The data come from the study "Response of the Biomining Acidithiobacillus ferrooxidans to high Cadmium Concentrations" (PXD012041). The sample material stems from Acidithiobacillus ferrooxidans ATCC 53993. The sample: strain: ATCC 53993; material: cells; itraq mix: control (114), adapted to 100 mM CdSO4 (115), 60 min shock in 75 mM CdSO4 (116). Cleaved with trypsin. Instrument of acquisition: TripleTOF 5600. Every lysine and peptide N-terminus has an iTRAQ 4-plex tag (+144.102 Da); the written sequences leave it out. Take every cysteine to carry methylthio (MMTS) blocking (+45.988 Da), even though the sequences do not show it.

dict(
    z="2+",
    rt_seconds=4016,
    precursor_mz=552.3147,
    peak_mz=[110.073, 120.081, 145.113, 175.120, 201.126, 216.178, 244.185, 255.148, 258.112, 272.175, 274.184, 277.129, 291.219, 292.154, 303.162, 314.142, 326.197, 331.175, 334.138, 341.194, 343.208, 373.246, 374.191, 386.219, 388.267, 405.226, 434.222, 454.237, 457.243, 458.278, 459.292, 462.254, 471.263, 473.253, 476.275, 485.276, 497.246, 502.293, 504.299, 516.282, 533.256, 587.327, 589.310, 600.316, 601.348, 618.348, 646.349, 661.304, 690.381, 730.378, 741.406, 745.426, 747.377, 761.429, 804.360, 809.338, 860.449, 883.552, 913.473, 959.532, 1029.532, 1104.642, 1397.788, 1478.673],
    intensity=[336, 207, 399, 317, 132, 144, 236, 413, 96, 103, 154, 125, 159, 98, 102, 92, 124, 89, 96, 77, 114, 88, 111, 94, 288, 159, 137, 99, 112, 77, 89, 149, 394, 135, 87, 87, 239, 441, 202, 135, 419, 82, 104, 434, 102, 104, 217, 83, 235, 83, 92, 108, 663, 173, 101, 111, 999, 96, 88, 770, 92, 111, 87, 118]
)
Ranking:
- VLFEGAAPR [99%]
PTMs: only the fixed ones
Elemental formula: C48[13C]3H82N13[15N]O13
Theoretical neutral mass: 1102.6257 Da
Error: -9.8 ppm
Explained intensity: 36%
Backbone bonds with an ion: 8 of 8
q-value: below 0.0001
Source protein: Glycerol-3-phosphate dehydrogenase [NAD(P)+] (gpsA, B5EKH1)
Location: 306-314
Taxon: Acidithiobacillus ferrooxidans
Explained peaks: 175.120 [y1] | 272.175 [y2] | 343.208 [y3] | 471.263 [y5] | 600.316 [y6] | 747.377 [y7] | 374.191 [y7++] | 860.449 [y8] | 690.381 [b5] | 761.429 [b6] | 255.148 [y2-NH3] | 454.237 [y5-NH3] | 334.138 [int. FEG] | 120.081 [immonium F]